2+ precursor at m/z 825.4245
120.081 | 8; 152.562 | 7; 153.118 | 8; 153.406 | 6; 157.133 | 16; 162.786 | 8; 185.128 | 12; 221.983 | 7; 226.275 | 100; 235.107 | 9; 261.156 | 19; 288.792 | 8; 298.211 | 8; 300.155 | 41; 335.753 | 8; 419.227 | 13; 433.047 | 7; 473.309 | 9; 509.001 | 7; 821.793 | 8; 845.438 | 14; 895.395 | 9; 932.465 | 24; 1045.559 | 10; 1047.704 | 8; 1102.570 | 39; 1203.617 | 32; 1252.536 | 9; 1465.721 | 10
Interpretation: LADFTGLSNEELVNK
Confidence: confident, 99%
Lower-ranked matches: none
Mods: none; Molecular formula: C72H116N18O26; Calculated mass: 1648.8308 Da; Precursor error: +2.2 ppm; Share of listed intensity explained: 53%; Bonds covered: 9 of 14; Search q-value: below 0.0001; Protein: Uncharacterized protein (CHLRE_06g259850v5, A8HXM1); Protein's organism: Chlamydomonas reinhardtii; Residues the ladder does not order: L1-A2, N9-E11, L12-V13, N14-K15
Ions assigned: b3 at 300.155, y10 at 1102.570, y11 at 1203.617, y8 at 932.465, y2 at 261.156, a2 at 157.133, y7 at 845.438, internal FTGL at 419.227, b2 at 185.128, y9 at 1045.559, y13 at 1465.721, y4 at 473.309, immonium F at 120.081

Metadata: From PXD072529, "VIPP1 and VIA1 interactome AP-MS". Species in the dataset: Synechocystis sp. PCC 6803 and Chlamydomonas reinhardtii. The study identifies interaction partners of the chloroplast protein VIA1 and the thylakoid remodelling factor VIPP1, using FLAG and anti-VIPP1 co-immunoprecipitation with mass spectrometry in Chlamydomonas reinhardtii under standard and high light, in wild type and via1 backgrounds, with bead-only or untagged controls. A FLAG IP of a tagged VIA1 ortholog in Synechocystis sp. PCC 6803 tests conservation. The sample: extract: co-immunoprecipitation eluate, in-gel trypsin digest. The digesting enzyme was trypsin. Fragmented by HCD.